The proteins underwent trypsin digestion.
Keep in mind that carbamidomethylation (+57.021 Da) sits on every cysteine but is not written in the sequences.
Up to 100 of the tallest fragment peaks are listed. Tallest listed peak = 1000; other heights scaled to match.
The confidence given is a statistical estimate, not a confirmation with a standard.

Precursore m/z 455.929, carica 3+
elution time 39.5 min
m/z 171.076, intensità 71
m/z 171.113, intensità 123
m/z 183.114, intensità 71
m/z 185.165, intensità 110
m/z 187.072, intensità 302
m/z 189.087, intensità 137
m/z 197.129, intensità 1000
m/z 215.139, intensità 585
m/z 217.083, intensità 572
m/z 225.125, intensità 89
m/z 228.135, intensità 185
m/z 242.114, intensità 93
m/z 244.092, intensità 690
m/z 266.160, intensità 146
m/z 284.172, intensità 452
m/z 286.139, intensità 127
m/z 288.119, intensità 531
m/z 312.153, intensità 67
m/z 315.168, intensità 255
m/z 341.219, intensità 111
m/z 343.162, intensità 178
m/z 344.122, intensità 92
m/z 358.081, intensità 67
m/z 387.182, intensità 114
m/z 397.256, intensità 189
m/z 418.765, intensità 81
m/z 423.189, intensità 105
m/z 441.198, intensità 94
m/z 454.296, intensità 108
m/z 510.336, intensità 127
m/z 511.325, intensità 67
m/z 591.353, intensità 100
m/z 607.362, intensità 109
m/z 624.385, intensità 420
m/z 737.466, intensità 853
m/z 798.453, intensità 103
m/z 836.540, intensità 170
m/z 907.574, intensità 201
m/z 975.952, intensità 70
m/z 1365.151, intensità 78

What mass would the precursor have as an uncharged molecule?
Taking the proton mass 1.00728 off the m/z and then multiplying by 3 gives 1364.765 Da.

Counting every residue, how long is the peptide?
12 amino acid residues.

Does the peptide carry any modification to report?
Modifications to report: none.

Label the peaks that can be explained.
y(2) = 284.172, y(3) = 397.256, y(4) = 510.336, y(5) = 624.385, y(6) = 737.466, y(7) = 836.540, y(7) 2+ = 418.765, y(8) = 907.574, y(8) 2+ = 454.296, y(2)-H2O = 266.160, y(5)-NH3 = 607.362, b(2)-H2O = 225.125, b(4)-H2O = 441.198, a(2) = 215.139, internal DAV = 286.139, internal TDA = 288.119, internal LNI = 341.219

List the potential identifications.
* EITDAVLNILHK, probability 99%